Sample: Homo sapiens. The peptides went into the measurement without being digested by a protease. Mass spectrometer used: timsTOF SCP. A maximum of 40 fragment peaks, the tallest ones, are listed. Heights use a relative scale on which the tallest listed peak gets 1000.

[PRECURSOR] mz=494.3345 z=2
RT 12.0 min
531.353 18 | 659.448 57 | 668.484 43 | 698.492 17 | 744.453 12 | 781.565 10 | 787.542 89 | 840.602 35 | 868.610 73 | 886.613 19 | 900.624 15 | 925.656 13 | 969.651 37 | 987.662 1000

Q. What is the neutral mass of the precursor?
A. Result 986.654 Da; calc: (m/z − 1.00728) × 2.

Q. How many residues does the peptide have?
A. It has 9 residues.

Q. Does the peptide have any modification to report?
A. No reportable modification.

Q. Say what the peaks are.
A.
- 531.353: y5
- 659.448: y6 +K
- 787.542: y7 +K
- 900.624: y8 +L
- 698.492: b6
- 868.610: b8 +GL
- 840.602: a8
- 987.662: prec

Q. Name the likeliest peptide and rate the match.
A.
  SLKKKLGLT, 99%

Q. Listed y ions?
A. y5, y6, y7 and y8.